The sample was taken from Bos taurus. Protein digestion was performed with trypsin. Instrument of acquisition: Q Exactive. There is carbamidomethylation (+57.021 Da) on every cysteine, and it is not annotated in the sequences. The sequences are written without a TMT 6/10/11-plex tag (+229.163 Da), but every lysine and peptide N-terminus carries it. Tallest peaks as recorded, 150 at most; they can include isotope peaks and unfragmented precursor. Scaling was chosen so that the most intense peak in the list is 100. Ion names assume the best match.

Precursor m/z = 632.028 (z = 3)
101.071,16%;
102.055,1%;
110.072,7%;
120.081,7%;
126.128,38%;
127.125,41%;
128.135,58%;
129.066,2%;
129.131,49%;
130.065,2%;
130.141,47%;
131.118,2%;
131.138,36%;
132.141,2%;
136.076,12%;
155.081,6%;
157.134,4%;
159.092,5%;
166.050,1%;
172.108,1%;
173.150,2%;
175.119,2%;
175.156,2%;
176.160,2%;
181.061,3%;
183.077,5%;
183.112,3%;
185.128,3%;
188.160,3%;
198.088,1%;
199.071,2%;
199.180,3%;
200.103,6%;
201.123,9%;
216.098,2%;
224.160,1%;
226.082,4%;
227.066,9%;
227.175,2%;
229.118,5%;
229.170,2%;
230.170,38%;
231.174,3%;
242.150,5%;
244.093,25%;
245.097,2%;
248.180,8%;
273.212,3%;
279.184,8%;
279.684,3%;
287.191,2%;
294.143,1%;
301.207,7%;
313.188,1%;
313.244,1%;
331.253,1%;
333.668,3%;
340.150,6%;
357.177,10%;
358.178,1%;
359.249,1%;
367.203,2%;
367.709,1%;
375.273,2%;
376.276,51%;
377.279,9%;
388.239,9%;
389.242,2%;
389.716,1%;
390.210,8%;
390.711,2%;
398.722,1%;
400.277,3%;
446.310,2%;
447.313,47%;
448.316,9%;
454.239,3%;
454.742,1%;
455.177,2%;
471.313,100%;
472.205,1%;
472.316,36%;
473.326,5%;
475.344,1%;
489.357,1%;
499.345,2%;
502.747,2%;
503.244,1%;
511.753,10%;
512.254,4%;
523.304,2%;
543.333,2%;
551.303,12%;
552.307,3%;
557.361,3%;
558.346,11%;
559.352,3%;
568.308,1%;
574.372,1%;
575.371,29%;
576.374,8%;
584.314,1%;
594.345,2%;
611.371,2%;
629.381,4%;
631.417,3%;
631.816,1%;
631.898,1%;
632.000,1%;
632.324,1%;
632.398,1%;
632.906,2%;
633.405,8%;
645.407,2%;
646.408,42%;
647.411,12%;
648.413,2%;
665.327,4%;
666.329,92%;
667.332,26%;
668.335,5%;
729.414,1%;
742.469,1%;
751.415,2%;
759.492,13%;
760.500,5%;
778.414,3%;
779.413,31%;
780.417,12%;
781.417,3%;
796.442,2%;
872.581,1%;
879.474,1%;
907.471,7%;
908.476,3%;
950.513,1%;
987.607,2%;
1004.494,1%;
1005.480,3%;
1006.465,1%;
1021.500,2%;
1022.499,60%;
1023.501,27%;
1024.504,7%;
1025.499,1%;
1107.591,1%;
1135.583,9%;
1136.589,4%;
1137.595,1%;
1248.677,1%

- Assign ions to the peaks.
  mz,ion
376.276,y1
447.313,y2
224.160,y2²⁺
575.371,y3
646.408,y4
759.492,y5
872.581,y6
987.607,y7
301.207,b1
388.239,b2
551.303,b3
666.329,b4
779.413,b5
907.471,b6
1022.499,b7
1135.583,b8
1248.677,b9
359.249,y1-NH3
557.361,y3-H2O
629.381,y4-NH3
742.469,y5-NH3
1004.494,b7-H2O
1005.480,b7-NH3
273.212,a1
523.304,a3
751.415,a5
879.474,a6
1107.591,a8
157.134,internal-LA-CO
172.108,internal-AQ-CO
185.128,internal-LA
199.180,internal-LL-CO
200.103,internal-AQ
201.123,internal-DL-CO
216.098,internal-QD-CO
227.175,internal-LL
229.118,internal-DL
242.150,internal-LQ
244.093,internal-QD
313.188,internal-LAQ
357.177,internal-DLQ
472.205,internal-DLQD
101.071,Q immonium
136.076,Y immonium
230.170,intact tag
126.128,reporter ion
127.125,reporter ion
128.135,reporter ion
129.131,reporter ion
130.141,reporter ion
131.138,reporter ion
132.141,reporter ion 13C
231.174,intact tag 13C
245.097,internal-QD 13C
358.178,internal-DLQ 13C
377.279,y1 13C
389.242,b2 13C
448.316,y2 13C
552.307,b3 13C
576.374,y3 13C
647.411,y4 13C
648.413,y4 13C2
667.332,b4 13C
668.335,b4 13C2
760.500,y5 13C
780.417,b5 13C
781.417,b5 13C2
908.476,b6 13C
1023.501,b7 13C
1024.504,b7 13C2
1025.499,b7 13C3
1136.589,b8 13C
1137.595,b8 13C2

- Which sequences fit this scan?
  ASYDLQDLLAQAK (firm)

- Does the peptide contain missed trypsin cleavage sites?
  No missed cleavages.

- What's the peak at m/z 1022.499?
  That's b7 at m/z 1022.499, in other words the first 7 residues (ASYDLQD), charge 1+.

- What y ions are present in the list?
  y1, y2, y3, y4, y5, y6 and y7.